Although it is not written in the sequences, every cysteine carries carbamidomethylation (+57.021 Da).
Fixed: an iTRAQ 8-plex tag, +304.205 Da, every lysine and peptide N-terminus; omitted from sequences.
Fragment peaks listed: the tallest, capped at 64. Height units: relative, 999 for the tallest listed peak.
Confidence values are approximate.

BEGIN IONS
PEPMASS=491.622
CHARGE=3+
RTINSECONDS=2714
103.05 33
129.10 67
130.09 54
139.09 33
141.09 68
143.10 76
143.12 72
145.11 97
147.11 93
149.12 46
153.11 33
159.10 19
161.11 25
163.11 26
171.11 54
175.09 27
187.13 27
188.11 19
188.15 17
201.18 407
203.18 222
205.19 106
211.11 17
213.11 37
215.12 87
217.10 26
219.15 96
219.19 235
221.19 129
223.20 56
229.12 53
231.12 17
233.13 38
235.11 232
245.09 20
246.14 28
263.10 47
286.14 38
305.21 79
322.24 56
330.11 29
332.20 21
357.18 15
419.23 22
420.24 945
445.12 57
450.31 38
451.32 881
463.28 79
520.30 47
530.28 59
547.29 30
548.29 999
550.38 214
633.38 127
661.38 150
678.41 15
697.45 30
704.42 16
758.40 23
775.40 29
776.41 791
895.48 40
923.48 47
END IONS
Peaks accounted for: internal-GL-CO = 143.12, internal-GL = 171.11, internal-LD = 229.12, internal-DF-CO = 235.11, internal-DF = 263.10, internal-GLD = 286.14, intact tag = 305.21, internal-AGLD = 357.18, b1 = 420.24, y1 = 451.32, a3 = 520.30, b3-H2O = 530.28, b3 = 548.29, y2 = 550.38, a4 = 633.38, b4 = 661.38, y3 = 697.45, b5-H2O = 758.40, b5 = 776.41, a6 = 895.48, b6 = 923.48
Matches: {"DAGLDFVK": "near certain, 99%"}
Modified residues: only the fixed ones; Molecular formula: C53[13C]14H109N15[15N]2O19; Cleavages seen: 6 of 7; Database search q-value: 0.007; Observed mass: 1471.844 Da

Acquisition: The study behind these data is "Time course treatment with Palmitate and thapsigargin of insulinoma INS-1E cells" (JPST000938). Species of origin: Rattus rattus. The sample: material: INS-1E insulinoma cells; strain: INS-1E. Peptides were produced with trypsin as the protease. The instrument in this experiment was LTQ Orbitrap Velos; ions were fragmented by HCD.